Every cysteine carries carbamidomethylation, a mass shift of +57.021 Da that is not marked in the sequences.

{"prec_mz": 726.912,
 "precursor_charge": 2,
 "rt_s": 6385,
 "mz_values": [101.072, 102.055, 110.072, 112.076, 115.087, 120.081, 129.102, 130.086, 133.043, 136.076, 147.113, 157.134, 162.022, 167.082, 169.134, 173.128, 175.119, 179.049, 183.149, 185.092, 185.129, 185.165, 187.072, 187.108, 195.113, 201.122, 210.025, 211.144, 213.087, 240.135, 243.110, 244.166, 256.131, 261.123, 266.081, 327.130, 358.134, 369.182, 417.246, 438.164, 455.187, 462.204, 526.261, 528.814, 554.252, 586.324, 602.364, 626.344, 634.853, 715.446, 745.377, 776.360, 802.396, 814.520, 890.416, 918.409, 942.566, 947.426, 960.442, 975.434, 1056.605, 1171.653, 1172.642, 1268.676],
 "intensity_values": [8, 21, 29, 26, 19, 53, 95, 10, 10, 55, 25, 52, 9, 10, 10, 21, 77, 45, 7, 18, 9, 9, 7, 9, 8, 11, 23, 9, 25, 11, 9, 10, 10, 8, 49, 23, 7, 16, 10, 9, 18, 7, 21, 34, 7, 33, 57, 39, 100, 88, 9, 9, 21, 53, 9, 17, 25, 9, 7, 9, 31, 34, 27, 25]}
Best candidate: AIPN[Deamidated]NQVLGKIER - almost certain, 99%
Mods: deamidation on N4 | Calculated mass: 1451.8096 Da | Share of listed intensity explained: 50% | Bonds covered: 9 of 12 | Protein match: Endothelial differentiation-related factor 1 (EDF1, O60869) | Precursor neutral mass: 1451.809 Da | Stretches of unproven order: A1-I2, G9-K10, I11-E12
Matched peaks:
| m/z | ion |
|---|---|
| 101.072 | imm Q |
| 102.055 | imm E |
| 157.134 | a2 |
| 175.119 | y1 |
| 183.149 | IP-CO internal |
| 185.092 | PN[Deamidated]-CO internal |
| 185.129 | b2 |
| 211.144 | IP internal |
| 213.087 | PN[Deamidated] internal |
| 243.110 | NQ internal |
| 327.130 | PN[Deamidated]N internal |
| 358.134 | N[Deamidated]NQ internal |
| 417.246 | y3 |
| 455.187 | PN[Deamidated]NQ internal |
| 528.814 | y9 2+ |
| 586.324 | y10 2+ |
| 602.364 | y5 |
| 626.344 | y11-NH3 2+ |
| 634.853 | y11 2+ |
| 715.446 | y6 |
| 814.520 | y7 |
| 942.566 | y8 |
| 1056.605 | y9 |
| 1171.653 | y10 |

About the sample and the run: Source species: Homo sapiens. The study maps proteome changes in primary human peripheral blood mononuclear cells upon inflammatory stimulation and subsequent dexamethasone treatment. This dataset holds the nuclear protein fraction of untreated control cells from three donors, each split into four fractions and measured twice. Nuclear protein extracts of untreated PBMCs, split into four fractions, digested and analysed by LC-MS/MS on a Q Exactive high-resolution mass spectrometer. Sample details: material: peripheral blood mononuclear cells; treatment: untreated control; extract: nuclear proteins; method: Q Exactive LC-MS/MS. Protease used: trypsin. Fragmentation type: HCD.